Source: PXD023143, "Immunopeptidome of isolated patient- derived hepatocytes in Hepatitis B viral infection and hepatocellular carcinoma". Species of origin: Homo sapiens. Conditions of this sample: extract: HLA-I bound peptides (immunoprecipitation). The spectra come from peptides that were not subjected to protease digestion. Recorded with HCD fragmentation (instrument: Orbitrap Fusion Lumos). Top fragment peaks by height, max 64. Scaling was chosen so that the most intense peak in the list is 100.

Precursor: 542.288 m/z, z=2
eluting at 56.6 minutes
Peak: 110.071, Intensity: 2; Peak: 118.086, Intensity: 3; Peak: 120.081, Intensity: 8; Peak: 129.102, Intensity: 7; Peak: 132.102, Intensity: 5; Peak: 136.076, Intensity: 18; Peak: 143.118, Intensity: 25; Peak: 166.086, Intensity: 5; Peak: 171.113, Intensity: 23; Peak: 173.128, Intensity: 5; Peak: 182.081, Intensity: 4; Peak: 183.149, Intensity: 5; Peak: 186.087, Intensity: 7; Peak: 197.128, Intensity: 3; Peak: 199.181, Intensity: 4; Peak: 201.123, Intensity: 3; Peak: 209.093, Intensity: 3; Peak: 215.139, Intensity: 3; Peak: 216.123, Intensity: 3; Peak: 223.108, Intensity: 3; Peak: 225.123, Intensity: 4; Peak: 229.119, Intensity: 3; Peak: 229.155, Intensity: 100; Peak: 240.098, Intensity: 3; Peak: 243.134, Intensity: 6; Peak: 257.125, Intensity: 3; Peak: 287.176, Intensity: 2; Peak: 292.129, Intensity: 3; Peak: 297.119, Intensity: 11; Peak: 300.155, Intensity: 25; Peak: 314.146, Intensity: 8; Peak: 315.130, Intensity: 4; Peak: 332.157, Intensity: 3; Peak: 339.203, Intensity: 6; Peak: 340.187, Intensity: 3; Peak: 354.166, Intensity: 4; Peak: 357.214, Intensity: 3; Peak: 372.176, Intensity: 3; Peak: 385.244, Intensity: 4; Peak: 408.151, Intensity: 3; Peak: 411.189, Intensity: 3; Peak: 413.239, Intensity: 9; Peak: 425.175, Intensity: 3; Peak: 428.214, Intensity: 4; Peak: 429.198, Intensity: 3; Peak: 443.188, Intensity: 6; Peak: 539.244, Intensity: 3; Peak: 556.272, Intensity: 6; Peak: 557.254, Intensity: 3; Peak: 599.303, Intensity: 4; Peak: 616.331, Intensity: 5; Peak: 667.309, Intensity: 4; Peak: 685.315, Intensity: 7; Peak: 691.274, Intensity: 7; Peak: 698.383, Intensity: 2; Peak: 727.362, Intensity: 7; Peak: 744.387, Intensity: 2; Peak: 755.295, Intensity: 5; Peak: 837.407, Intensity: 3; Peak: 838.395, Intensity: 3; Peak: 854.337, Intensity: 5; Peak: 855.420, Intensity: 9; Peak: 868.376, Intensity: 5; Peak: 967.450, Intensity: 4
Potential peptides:
* AVELEGQQPI 0.99
Chemical formula: C47H78N12O17
Calculated monoisotopic mass: 1082.5608 Da
Explained intensity: 67%
Backbone bonds with an ion: 7 of 9
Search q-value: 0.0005
Taxon: Homo sapiens
Stretches of unproven order: A1-V2, E5-G6
Ion assignments: 132.102 [y1], 143.118 [a2], 171.113 [b2], 186.087 [int GQ], 201.123 [int VE-CO], 215.139 [int EL-CO], 225.123 [int EL-H2O], 229.119 [int VE], 229.155 [y2], 243.134 [int EL], 257.125 [int QQ], 297.119 [int EGQ-H2O], 300.155 [b3], 314.146 [int GQQ], 315.130 [int EGQ], 339.203 [y3-H2O], 340.187 [y3-NH3], 354.166 [int ELE-H2O], 357.214 [y3], 372.176 [int ELE], 385.244 [a4], 413.239 [b4], 428.214 [int LEGQ], 429.198 [int ELEG], 443.188 [int EGQQ], 599.303 [b6], 727.362 [b7], 837.407 [b8-H2O], 838.395 [b8-NH3], 855.420 [b8]